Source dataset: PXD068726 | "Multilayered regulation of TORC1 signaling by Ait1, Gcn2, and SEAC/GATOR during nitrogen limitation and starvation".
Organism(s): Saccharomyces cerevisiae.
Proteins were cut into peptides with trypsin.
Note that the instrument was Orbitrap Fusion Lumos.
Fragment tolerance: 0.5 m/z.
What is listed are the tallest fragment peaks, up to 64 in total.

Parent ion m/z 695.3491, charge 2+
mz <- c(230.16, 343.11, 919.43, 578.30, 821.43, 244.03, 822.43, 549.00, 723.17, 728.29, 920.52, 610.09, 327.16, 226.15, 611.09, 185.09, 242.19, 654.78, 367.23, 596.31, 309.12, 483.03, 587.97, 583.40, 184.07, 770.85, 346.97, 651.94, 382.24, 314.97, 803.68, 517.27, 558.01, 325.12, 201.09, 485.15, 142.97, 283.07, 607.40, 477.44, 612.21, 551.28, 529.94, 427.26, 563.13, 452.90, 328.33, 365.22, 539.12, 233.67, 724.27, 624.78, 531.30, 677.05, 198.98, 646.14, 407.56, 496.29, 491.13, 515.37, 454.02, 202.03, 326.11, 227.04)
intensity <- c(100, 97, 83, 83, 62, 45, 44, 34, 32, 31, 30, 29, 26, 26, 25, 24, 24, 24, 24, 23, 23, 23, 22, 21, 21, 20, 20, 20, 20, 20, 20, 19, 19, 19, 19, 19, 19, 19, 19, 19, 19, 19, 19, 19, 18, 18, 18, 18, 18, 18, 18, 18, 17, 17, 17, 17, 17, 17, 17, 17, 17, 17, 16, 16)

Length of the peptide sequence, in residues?
A total of 12 residues.

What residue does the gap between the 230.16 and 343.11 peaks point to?
The two peaks differ by 112.95; this matches leucine or isoleucine (L/I), residue mass 113.08.

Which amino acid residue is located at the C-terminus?
Lysine (K).

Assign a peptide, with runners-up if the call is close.
NDLQPVLNAT[+79.9663]PK (0.99)

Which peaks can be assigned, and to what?
230.16 b2 | 343.11 b3 | 919.43 y8 | 821.43 y8-H3PO4 | 244.03 y2 | 723.17 y6 | 920.52 y8 iso1 | 610.09 y5 | 327.16 y3-H3PO4 | 226.15 y2-H2O | 314.97 a3 | 325.12 b3-H2O | 551.28 b5-NH3 | 496.29 y4

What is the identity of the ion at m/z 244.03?
The annotation at m/z 244.03 is y2, which stands for the last 2 residues (PK), charge 1+.

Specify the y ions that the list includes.
y2, y4, y5, y6 and y8.

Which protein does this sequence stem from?
Dual specificity protein kinase YAK1 (YAK1, P14680), residues 279 to 290.